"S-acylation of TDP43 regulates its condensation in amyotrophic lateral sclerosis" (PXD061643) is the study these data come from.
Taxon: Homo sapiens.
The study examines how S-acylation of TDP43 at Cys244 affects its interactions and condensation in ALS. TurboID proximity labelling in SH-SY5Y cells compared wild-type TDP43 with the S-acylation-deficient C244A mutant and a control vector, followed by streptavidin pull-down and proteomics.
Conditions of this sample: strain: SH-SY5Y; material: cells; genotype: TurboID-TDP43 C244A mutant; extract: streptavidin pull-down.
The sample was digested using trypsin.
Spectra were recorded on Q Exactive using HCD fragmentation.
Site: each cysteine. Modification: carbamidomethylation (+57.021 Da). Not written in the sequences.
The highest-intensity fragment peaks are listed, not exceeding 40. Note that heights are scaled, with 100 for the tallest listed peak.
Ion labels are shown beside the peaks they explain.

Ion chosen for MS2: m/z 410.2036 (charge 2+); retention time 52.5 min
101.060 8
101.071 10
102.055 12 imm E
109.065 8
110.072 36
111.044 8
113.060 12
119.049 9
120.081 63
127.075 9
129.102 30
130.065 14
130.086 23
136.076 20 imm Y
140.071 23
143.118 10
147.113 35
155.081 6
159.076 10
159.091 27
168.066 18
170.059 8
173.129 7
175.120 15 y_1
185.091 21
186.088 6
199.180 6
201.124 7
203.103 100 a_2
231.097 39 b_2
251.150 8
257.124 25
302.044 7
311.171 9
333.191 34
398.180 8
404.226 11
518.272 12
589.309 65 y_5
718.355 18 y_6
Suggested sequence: TEYGPPR - moderate
Measured neutral mass: 818.393 Da